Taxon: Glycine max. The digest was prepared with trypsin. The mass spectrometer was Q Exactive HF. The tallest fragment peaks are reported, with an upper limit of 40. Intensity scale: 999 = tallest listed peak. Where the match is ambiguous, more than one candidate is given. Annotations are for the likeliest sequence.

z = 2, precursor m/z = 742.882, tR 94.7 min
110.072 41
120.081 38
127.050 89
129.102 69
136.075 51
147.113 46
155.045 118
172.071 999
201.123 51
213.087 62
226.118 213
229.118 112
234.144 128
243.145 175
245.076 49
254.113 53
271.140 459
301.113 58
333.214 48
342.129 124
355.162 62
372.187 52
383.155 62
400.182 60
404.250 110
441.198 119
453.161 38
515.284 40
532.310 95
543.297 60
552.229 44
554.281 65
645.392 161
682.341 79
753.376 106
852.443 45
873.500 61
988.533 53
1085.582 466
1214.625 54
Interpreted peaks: 147.113 [y1 +K] | 234.144 [y2 +S] | 333.214 [y3 +V] | 404.250 [y4 +A] | 532.310 [y5 +Q] | 645.392 [y6 +L] | 873.500 [y8 +EV] | 988.533 [y9 +D] | 1085.582 [y10 +P] | 543.297 [y10^2] | 1214.625 [y11 +E] | 172.071 [b2 +GN] | 271.140 [b3 +V] | 400.182 [b4 +E] | 129.102 [y1-18] | 515.284 [y5-17] | 155.045 [b2-17] | 254.113 [b3-17] | 383.155 [b4-17] | 243.145 [a3] | 372.187 [a4] | 201.123 [internal-VE-28] | 213.087 [internal-PD] | 229.118 [internal-VE] | 245.076 [internal-DE] | 342.129 [internal-EPD] | 441.198 [internal-VEPD] | 554.281 [internal-PDEVL] | 682.341 [internal-PDEVLQ]
Peptide: GNVEPDEVLQAVSK, very high
Modified residues: none
Formula: C63H105N17O24
Bond coverage: 11 of 13
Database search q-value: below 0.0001
Measured neutral mass: 1483.749 Da
Stretches of unproven order: G1-N2, E7-V8